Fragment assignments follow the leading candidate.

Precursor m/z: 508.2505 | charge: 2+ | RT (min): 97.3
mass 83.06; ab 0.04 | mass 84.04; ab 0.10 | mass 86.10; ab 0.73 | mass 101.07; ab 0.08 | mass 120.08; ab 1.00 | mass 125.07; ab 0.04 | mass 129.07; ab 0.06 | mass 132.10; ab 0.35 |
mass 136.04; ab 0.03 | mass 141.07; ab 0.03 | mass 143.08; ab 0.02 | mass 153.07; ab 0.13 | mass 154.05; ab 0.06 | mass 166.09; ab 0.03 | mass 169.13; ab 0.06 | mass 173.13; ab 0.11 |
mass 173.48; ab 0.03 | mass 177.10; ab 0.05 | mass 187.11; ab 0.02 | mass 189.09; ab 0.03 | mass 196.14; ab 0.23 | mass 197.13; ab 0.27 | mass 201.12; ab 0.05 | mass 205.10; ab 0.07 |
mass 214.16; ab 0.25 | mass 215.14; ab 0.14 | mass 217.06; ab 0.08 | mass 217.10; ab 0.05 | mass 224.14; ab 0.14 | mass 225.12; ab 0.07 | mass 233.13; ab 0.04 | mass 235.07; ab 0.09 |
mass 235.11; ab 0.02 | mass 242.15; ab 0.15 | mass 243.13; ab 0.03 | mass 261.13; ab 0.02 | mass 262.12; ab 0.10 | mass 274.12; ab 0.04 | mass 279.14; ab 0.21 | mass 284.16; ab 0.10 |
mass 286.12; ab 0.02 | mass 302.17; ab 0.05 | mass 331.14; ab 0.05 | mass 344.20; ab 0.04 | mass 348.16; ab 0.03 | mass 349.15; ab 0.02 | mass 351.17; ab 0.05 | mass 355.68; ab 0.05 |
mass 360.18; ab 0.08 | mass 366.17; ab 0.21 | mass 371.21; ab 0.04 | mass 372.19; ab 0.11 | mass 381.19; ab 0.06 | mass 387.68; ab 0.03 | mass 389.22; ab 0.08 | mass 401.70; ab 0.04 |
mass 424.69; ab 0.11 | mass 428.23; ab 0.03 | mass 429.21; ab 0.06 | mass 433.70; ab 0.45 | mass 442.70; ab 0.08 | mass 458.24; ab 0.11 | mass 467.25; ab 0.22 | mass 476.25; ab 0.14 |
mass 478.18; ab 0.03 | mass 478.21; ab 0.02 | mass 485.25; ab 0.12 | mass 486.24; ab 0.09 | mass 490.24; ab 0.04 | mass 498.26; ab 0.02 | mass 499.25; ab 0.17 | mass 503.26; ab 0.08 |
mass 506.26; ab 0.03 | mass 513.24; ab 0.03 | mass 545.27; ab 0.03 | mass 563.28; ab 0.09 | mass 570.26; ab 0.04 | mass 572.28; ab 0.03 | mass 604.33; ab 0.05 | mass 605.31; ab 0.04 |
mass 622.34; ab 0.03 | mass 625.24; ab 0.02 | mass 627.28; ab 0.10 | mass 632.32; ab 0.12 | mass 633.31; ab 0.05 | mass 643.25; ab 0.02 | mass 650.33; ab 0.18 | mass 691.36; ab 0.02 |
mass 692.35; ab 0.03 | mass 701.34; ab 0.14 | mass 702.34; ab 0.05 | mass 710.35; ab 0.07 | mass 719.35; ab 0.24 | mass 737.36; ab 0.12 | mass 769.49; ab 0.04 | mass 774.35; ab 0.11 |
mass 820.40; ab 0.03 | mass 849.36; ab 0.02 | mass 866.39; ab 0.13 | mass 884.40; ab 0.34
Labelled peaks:
- F immonium, 120.08
- L/I immonium, 86.10
- y1, 132.10
- b8, 884.40
- a2, 214.16
- b7-H2O, 719.35
- y3, 366.17
- y2, 279.14
- b6, 650.33
- precursor-H2O++, 499.25
- b2, 242.15
- precursor-CH4SO++, 476.25
- b2-H2O, 224.14
- y2-CH4SO, 215.14
- b8-H2O, 866.39
- b7, 737.36
- b5-H2O, 485.25
- b6-H2O, 632.32
- b3-NH3, 372.19
- y7, 774.35
- Q-NH3 immonium, 84.04
- y6, 627.28
- internal-FGG, 262.12
- internal-SM[+15.9949], 235.07
- y6-CH4SO, 563.28
- b5-NH3, 486.24
- b3, 389.22
- b5, 503.26
- internal-SM[+15.9949]-H2O, 217.06
- a1, 101.07
- internal-FG, 205.10
- y7-CH4SO, 710.35
- b2-NH3, 225.12
- b4-NH3, 429.21
- internal-FS-H2O, 217.10
- internal-FG-CO, 177.10
- y3-CH4SO, 302.17
- y5, 570.26
- b3-H2O, 371.21
- y4, 513.24
- y5-CH4SO, 506.26
- y3-H2O, 348.16
- a6, 622.34
- b4-H2O, 428.23
- b8-CH4SO, 820.40
- y2-H2O, 261.13
- internal-FS, 235.11
- internal-GGFS, 349.15
Candidate: QLFGGFSM[+15.9949]L - 99%
Mods: oxidation on M8
Theoretical neutral mass: 1014.4845 Da
Mass error: +2.0 ppm
Explained intensity: 65%
Bond coverage: 7 of 8
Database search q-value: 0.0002
Taxon: Homo sapiens
Order not fixed by the main ion series: Q1-L2

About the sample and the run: Sample source (organism): Homo sapiens. The sample: run type: fraction series; strain: SK-N-MC expressing HLA-A*02:01; material: cells; health: Ewing sarcoma; treatment: interferon gamma; dose: 100 IU/mL; time: 24 h; extract: HLA class I peptides (bb7.2 immunoprecipitation); fraction: 2. No protease step here; the peptides were measured undigested. Which instrument and fragmentation? Orbitrap Fusion and HCD.